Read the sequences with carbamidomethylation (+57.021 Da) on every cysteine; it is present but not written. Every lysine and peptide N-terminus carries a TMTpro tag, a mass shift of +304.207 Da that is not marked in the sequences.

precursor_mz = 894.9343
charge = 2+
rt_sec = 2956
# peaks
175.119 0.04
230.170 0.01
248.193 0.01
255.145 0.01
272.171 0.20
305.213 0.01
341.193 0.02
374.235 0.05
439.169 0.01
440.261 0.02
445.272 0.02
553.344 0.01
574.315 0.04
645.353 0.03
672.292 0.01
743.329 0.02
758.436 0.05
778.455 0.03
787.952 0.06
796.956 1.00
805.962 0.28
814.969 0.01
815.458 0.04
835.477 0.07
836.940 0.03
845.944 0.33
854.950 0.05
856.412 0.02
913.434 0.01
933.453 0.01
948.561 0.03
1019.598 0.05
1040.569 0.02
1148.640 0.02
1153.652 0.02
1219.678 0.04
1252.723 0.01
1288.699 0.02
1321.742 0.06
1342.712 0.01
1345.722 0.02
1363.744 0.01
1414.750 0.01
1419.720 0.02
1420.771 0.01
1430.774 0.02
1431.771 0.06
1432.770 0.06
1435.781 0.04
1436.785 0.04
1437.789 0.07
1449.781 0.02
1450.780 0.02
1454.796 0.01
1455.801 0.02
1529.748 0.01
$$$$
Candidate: S[Phospho]AEALGPGALVS[Phospho]PR
Chance of being right: 99%
Runners-up: none in contention
Modifications: phosphorylation on S1 and phosphorylation on S12 | Calculated monoisotopic mass: 1787.8545 Da | Precursor mass error: -0.2 ppm | Share of listed intensity explained: 38% | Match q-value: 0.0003 | Source protein: Rho GTPase-activating protein 23 (ARHGAP23, Q9P227) | Residues: 361-374 | Taxon: Homo sapiens | Measured neutral mass: 1787.854 Da | Order taken from the database: S1-E3, P7-V11
Interpreted peaks: y1 175.12, y2 272.17, y3 439.17, y9 933.45, b3 672.29, b4 743.33, b5 856.41, b6 913.43, y2-NH3 255.15, y3-H3PO4 341.19, y4-H3PO4 440.26, y5-H3PO4 553.34, y8-H3PO4 778.46, y9-H3PO4 835.48, y10-H3PO4 948.56, y11-H3PO4 1019.60, y12-H3PO4 1148.64, y13-H3PO4 1219.68, b2-H3PO4 445.27, b3-H3PO4 574.32, b4-H3PO4 645.35, b5-H3PO4 758.44, b6-H3PO4 815.46, b9-H3PO4 1040.57, b10-H3PO4 1153.65, b11-H3PO4 1252.72, b12-H3PO4 1419.72, precursor-H3PO4++ 845.94, tag ion 305.21

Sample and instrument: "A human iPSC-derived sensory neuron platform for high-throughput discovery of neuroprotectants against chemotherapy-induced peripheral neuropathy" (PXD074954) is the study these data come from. Species of origin: Homo sapiens. The sample: run type: fraction series; extract: Fe-NTA phosphopeptide enrichment; fraction: 7. Protease used: trypsin. Instrument and fragmentation method: Orbitrap Ascend, HCD.